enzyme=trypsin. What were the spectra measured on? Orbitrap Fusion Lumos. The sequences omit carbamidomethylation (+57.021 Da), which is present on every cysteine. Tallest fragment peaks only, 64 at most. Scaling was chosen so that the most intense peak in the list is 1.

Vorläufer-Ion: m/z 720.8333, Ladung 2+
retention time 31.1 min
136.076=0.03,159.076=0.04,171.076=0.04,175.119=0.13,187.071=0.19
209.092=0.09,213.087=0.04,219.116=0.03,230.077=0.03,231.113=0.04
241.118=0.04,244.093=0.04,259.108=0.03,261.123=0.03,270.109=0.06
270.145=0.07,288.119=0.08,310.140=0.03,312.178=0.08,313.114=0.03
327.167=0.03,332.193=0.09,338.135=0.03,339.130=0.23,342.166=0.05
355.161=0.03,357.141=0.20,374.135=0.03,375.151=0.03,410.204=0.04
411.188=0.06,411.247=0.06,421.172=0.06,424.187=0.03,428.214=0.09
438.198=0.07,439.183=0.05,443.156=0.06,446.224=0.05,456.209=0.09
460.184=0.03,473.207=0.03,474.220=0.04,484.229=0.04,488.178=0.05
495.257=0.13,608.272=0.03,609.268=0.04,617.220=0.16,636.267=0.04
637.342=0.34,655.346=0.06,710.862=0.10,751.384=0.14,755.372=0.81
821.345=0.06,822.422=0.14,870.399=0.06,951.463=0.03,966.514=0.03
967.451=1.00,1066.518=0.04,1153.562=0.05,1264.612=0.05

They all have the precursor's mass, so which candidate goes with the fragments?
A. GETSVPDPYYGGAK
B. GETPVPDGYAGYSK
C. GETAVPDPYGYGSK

A, i.e. GETSVPDPYYGGAK.

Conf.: confident, 99%
Annotation: y4 = 332.193, y5 = 495.257, y7 = 755.372, y8 = 870.399, y9 = 967.451, y9++ = 484.229, y10 = 1066.518, y11 = 1153.562, b2 = 187.071, b3 = 288.119, b4 = 375.151, b5 = 474.220, b3-H2O = 270.109, b4-H2O = 357.141, b5-H2O = 456.209, a2 = 159.076, a5 = 446.224, PD internal = 213.087, PY internal = 261.123, PDP internal = 310.140, PYY internal = 424.187, PYYGGA internal = 609.268, PDPYY internal = 636.267, immonium Y = 136.076